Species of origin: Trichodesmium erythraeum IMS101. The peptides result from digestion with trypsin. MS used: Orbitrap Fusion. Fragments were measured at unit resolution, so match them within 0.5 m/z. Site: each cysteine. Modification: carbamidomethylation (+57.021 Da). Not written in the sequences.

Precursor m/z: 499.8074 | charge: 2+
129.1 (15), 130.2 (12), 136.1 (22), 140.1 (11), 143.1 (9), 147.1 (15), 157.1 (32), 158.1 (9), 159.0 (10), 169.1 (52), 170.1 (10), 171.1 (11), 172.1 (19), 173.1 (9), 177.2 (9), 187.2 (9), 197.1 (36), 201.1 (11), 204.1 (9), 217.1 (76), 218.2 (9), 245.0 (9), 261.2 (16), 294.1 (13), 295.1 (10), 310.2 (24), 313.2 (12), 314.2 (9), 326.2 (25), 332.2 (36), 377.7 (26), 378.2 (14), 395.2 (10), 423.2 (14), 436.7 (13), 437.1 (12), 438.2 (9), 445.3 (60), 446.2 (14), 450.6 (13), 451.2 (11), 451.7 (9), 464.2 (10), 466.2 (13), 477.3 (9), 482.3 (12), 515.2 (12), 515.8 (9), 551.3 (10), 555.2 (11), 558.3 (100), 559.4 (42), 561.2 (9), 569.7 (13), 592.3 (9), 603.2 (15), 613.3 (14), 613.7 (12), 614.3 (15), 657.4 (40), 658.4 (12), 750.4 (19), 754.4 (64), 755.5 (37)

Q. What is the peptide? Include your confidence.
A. MIPVILAGGK, 0.99

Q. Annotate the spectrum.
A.
| m/z | ion |
|---|---|
| 558.3 | y6 |
| 217.1 | a2 |
| 754.4 | y8 |
| 445.3 | y5 |
| 559.4 | y6 isotope |
| 657.4 | y7 |
| 755.5 | y8 isotope |
| 332.2 | y4 |
| 377.7 | y8++ |
| 261.2 | y3 |
| 147.1 | y1 |
| 423.2 | b4-H2O |
| 446.2 | y5 isotope |
| 658.4 | y7 isotope |
| 245.0 | b2 |
| 204.1 | y2 |

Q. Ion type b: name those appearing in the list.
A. b2.

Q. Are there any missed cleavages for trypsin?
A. No.